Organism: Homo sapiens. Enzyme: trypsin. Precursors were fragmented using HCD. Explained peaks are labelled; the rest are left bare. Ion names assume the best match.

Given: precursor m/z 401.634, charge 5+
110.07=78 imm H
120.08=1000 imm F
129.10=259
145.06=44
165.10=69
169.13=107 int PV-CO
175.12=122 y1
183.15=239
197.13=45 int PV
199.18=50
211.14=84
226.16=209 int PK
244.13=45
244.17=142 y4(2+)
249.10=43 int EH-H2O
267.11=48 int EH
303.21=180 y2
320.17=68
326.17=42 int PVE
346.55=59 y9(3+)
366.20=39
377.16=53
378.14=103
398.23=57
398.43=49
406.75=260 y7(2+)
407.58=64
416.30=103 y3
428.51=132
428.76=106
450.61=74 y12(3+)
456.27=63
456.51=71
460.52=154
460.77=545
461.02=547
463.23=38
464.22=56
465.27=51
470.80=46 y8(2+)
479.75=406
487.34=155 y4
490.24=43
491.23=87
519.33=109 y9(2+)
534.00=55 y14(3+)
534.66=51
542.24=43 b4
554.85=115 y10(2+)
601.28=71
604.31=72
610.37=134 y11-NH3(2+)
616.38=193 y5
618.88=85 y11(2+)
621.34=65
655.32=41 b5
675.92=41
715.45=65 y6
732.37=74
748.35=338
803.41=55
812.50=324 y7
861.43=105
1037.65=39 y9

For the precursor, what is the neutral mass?
Applying (m/z − 1.00728) × 5 yields 2003.134 Da.

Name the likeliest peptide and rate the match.
FQEHIIQAPKPVEAIKR [near certain, 99%]